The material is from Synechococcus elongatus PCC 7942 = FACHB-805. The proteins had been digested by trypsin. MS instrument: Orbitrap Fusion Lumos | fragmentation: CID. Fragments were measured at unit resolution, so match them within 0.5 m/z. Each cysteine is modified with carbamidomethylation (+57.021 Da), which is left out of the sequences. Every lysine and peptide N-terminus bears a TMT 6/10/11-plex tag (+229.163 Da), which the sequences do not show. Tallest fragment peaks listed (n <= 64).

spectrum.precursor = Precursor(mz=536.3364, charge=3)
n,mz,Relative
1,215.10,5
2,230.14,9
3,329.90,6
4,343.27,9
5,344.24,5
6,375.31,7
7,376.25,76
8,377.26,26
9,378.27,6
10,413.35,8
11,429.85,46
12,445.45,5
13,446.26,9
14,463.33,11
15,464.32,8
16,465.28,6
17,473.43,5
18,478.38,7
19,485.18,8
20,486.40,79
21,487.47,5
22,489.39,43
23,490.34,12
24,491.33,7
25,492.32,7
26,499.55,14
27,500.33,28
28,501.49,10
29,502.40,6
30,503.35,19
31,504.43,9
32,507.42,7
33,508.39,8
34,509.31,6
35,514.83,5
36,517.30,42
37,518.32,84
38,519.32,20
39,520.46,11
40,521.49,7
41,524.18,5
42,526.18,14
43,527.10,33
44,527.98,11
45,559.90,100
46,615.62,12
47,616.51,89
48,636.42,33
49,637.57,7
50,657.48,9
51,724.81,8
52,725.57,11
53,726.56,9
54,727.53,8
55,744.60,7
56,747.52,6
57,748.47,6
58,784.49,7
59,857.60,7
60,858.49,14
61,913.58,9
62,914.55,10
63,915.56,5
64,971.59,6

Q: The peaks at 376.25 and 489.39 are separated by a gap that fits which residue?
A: The spacing of 113.14 matches leucine or isoleucine (L/I), whose residue mass is 113.08.

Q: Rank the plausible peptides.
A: AGGSITAALFLK - 99%

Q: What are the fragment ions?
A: 559.90 -> b10++; 616.51 -> b11++; 486.40 -> b9++; 376.25 -> y1+; 429.85 -> b8++; 489.39 -> y2+; 636.42 -> y3+; 377.26 -> y1+ iso1; 858.49 -> b8+; 490.34 -> y2+ iso1; 446.26 -> y6++; 375.31 -> y4++; 637.57 -> y3+ iso1; 971.59 -> b9+

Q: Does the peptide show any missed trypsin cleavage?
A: It has none.